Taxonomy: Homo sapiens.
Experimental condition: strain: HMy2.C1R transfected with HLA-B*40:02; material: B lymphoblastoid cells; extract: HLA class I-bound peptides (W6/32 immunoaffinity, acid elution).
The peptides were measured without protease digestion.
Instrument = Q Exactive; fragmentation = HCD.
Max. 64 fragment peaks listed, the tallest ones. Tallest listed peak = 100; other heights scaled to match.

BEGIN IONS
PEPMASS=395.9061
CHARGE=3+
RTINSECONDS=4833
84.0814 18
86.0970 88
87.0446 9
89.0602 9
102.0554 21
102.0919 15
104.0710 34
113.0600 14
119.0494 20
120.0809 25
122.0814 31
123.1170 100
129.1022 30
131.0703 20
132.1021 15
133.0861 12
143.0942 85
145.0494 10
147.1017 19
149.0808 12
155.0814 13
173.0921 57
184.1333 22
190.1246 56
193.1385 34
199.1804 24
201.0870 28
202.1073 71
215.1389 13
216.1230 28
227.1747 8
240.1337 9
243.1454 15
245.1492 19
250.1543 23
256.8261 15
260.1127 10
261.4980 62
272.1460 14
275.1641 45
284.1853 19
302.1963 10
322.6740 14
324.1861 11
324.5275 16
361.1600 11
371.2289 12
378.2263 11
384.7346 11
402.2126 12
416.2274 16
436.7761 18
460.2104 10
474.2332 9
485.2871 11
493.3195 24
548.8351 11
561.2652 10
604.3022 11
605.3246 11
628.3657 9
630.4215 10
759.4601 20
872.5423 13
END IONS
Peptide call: AELLEKLEKL, 90%
Modified residues: none
Molecular formula: C54H96N12O17
Calculated monoisotopic mass: 1184.7016 Da
Bonds covered: 5 of 9
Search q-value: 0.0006
From protein: CDK5 regulatory subunit-associated protein 2 (CDK5RAP2, Q96SN8)
Species: Homo sapiens
Annotated peaks: 86.0970 is imm L/I | 173.0921 is a2 | 201.0870 is b2 | 493.3195 is y8++ | 102.0554 is imm E | 759.4601 is y6 | 436.7761 is y7++ | 84.0814 is imm K-NH3 | 132.1021 is y1 | 872.5423 is y7 | 371.2289 is y3-H2O | 548.8351 is y9-H2O++ | 630.4215 is y5